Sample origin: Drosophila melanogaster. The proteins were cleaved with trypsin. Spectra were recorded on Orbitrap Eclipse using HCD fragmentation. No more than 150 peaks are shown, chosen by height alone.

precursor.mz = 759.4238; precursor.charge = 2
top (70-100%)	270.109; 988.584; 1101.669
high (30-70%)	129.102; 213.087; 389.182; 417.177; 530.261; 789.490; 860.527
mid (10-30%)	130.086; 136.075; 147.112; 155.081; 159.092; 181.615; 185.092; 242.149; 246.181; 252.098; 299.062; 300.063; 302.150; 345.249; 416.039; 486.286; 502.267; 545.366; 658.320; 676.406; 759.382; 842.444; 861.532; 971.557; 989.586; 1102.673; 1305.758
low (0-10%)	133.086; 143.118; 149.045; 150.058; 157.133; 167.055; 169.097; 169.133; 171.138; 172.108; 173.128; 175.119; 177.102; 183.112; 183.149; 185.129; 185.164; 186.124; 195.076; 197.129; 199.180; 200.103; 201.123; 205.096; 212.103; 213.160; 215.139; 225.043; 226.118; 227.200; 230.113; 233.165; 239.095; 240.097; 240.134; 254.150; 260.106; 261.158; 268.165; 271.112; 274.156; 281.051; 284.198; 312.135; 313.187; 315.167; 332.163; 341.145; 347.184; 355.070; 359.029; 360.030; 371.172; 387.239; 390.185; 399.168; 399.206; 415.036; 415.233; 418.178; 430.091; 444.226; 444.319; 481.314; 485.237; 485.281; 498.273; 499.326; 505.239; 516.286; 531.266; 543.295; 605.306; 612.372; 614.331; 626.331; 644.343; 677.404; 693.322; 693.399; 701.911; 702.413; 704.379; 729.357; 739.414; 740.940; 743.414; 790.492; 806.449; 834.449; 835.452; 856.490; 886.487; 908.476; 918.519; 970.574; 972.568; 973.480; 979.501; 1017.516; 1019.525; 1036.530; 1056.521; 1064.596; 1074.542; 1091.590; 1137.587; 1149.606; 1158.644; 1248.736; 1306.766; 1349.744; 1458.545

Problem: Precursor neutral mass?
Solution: M = (m/z − 1.00728) × 2 = 1516.833 Da.

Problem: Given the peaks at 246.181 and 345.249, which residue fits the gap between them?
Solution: Gap: 99.068 | Match: valine (V) | Residue mass: 99.068

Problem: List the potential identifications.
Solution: DPGFIQALMTVVVK, 99%

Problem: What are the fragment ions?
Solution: 270.109 -> b3, 988.584 -> y9, 1101.669 -> y10, 389.182 -> a4, 417.177 -> b4, 860.527 -> y8, 213.087 -> b2, 789.490 -> y7, 129.102 -> y1-H2O, 530.261 -> b5, 1102.673 -> y10 isotope, 971.557 -> y9-NH3, 185.092 -> a2, 1305.758 -> y12, 345.249 -> y3, 676.406 -> y6, 989.586 -> y9 isotope, 147.112 -> y1, 302.150 -> int PGF, 246.181 -> y2, 252.098 -> b3-H2O, 545.366 -> y5, 842.444 -> b8, 502.267 -> a5, 658.320 -> b6, 155.081 -> int PG, 861.532 -> y8 isotope, 130.086 -> y1-NH3, 486.286 -> y9-NH3^2, 242.149 -> int IQ, 233.165 -> int FI-CO, 729.357 -> b7, 313.187 -> int IQA, 390.185 -> a4 isotope, 201.123 -> int TV, 1056.521 -> b10-H2O, 444.319 -> y4, 177.102 -> int GF-CO, 399.168 -> b4-H2O, 173.128 -> int TV-CO, 1306.766 -> y12 isotope, 701.911 -> y13^2, 185.129 -> int AL, 418.178 -> b4 isotope, 415.233 -> int PGFI, 531.266 -> b5 isotope, 1248.736 -> y11, 172.108 -> int QA-CO, 543.295 -> int PGFIQ, 444.226 -> int QALM, 973.480 -> b9, 205.096 -> int GF, 261.158 -> int FI, 970.574 -> y9-H2O, 972.568 -> y9-NH3 isotope, 702.413 -> y13^2 isotope, 677.404 -> y6 isotope, 200.103 -> int QA, 332.163 -> int MTV, 183.112 -> int TV-H2O, 157.133 -> int AL-CO, 790.492 -> y7 isotope, 614.331 -> int PGFIQA, 693.399 -> y13-NH3^2, 195.076 -> b2-H2O, 271.112 -> b3 isotope

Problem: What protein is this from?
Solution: Eukaryotic translation initiation factor 4 gamma 2 (dNAT1, Q5KTT4), residues 1389 to 1402 (other genes whose proteins hold it: 2).

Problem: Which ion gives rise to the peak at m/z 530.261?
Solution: m/z 530.261 is b5: the first 5 residues (DPGFI), charge 1+.

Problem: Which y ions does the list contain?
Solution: y1, y2, y3, y4, y5, y6, y7, y8, y9, y10, y11, y12 and y13.

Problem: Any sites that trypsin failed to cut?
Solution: Zero missed sites.